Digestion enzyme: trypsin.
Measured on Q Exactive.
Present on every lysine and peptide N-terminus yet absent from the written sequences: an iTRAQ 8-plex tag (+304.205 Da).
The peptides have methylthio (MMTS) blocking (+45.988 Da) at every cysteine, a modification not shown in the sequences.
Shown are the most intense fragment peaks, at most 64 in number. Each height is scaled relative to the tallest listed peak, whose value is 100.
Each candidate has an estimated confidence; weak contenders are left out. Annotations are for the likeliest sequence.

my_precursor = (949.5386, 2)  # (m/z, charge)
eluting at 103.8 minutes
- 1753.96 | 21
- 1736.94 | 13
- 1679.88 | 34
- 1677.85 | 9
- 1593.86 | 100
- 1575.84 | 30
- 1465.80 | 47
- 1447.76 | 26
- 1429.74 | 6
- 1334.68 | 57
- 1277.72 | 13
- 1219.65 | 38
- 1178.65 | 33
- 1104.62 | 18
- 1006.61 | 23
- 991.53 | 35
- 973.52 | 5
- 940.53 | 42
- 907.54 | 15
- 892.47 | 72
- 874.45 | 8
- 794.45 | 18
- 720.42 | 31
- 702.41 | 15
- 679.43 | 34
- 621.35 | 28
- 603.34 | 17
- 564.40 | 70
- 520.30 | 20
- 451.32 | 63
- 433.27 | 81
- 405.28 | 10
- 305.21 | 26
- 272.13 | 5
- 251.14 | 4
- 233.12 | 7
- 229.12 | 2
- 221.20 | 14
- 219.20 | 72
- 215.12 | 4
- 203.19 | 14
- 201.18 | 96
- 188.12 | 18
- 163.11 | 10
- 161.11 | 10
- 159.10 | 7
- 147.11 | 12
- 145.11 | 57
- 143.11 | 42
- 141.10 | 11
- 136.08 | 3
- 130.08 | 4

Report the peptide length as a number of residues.
12 residues long.

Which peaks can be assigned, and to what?
y1+ (451.32), y2+ (564.40), y3+ (679.43), y4+ (794.45), y5+ (907.54), y6+ (1006.61), y8+ (1178.65), y9+ (1277.72), y11+ (1465.80), b1+ (433.27), b2+ (520.30), b3+ (621.35), b4+ (720.42), b6+ (892.47), b7+ (991.53), b8+ (1104.62), b9+ (1219.65), b10+ (1334.68), b11+ (1447.76), b3-H2O+ (603.34), b4-H2O+ (702.41), b6-H2O+ (874.45), b7-H2O+ (973.52), b11-H2O+ (1429.74), a1+ (405.28), precursor-H2O++ (940.53), internal VGD (272.13), tag ion (305.21)

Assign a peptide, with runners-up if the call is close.
  QSTVGDVLDDLK [0.99]

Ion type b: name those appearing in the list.
b1, b2, b3, b4, b6, b7, b8, b9, b10 and b11.

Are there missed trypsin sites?
None were missed.

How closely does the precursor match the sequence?
Theoretical m/z = 949.5382, thus error = +0.5 ppm.